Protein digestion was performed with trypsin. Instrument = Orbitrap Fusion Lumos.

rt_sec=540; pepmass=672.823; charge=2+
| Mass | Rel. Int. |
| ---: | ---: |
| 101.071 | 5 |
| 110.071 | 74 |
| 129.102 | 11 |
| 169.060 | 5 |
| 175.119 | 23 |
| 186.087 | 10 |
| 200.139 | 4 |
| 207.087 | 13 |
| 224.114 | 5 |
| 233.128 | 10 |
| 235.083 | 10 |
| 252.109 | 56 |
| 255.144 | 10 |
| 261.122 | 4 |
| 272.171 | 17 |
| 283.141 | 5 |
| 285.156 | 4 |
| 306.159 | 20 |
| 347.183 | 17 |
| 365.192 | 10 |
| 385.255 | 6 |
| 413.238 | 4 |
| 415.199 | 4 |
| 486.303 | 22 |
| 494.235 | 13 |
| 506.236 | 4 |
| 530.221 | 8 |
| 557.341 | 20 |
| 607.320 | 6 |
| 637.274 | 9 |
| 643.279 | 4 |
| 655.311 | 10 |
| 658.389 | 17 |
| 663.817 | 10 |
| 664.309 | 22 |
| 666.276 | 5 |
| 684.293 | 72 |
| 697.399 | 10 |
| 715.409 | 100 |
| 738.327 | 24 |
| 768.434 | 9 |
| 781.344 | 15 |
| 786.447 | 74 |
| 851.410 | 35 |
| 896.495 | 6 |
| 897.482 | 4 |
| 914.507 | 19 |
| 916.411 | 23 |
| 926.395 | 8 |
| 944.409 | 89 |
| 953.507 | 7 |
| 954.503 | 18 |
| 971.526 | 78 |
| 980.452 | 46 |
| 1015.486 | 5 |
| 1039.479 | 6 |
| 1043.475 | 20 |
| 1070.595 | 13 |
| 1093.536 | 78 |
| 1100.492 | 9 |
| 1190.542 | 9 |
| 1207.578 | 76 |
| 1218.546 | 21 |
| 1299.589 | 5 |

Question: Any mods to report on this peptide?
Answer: Nope.

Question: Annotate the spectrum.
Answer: H immonium at 110.071; y1 at 175.119; a2 at 224.114; b2-NH3 at 235.083; b2 at 252.109; y2 at 306.159; b3-H2O at 347.183; b3 at 365.192; b4 at 494.235; y4 at 506.236; b5 at 607.320; y5 at 637.274; prec-H2O 2+ at 663.817; prec-NH3 2+ at 664.309; y6 at 738.327; y7 at 851.410; y8 at 980.452; b9 at 1039.479; y9 at 1093.536; y10-NH3 at 1190.542; y10 at 1207.578

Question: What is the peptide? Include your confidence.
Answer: {"HNLELTMAEMR": "99%"}

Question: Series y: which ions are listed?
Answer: y1, y2, y4, y5, y6, y7, y8, y9 and y10.

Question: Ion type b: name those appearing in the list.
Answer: b2, b3, b4, b5 and b9.

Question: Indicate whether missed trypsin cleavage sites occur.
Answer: No.

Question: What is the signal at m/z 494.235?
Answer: That's b4 at m/z 494.235, in other words the first 4 residues (HNLE), charge 1+.